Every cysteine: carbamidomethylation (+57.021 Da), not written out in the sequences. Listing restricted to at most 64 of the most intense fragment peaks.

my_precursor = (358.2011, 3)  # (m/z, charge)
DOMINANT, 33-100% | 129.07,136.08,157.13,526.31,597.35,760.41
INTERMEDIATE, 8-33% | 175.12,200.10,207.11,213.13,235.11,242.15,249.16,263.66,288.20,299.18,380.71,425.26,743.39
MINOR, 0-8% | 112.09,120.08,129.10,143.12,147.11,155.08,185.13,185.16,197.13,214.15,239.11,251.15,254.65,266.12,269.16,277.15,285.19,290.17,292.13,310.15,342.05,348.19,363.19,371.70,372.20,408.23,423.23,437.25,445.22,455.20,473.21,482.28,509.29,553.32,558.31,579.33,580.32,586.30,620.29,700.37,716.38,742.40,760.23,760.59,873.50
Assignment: AGAIYATHLR 0.99
Chemical formula: C48H77N15O13 | Calculated monoisotopic mass: 1071.5825 Da | Mass error: -1.0 ppm | Matched intensity: 90% | Bonds covered: 8 of 9 | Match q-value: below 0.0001 | Protein match: D-aminoacylase (N-acyl-D-amino-acid deacylase) (Rmet_4772, Q1LDZ2) | Residues: 214-223 | Measured neutral mass: 1071.581 Da
Marked peaks: {"immonium R-17": 112.09, "b2": 129.07, "immonium Y": 136.08, "internal-AI-28": 157.13, "y1": 175.12, "internal-AI": 185.13, "b3": 200.10, "internal-YA-28": 207.11, "y3(2+)": 213.13, "internal-YA": 235.11, "internal-TH": 239.11, "internal-GAI": 242.15, "internal-IY-28": 249.16, "internal-HL": 251.15, "y4-18(2+)": 254.65, "y4(2+)": 263.66, "internal-IY": 277.15, "y2": 288.20, "y5-18(2+)": 290.17, "y5(2+)": 299.18, "internal-ATH": 310.15, "internal-AIY": 348.19, "y6-18(2+)": 371.70, "y6(2+)": 380.71, "y3-17": 408.23, "internal-ATHL": 423.23, "y3": 425.26, "y7(2+)": 437.25, "internal-YATH": 473.21, "y4-17": 509.29, "y4": 526.31, "y5-18": 579.33, "y5-17": 580.32, "y5": 597.35, "y6-18": 742.40, "y6-17": 743.39, "y6": 760.41, "y7": 873.50}

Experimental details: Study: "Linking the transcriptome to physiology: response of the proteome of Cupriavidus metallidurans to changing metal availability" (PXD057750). The sample originates from Cupriavidus metallidurans CH34. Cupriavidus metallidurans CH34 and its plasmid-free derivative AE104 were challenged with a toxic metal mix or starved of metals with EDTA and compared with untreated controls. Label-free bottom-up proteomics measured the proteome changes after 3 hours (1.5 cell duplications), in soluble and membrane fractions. The sample: medium: Tris-buffered mineral salt medium with sodium gluconate. Enzymatic digestion was performed using trypsin. MS2 spectra: HCD, acquired on Orbitrap Exploris 480.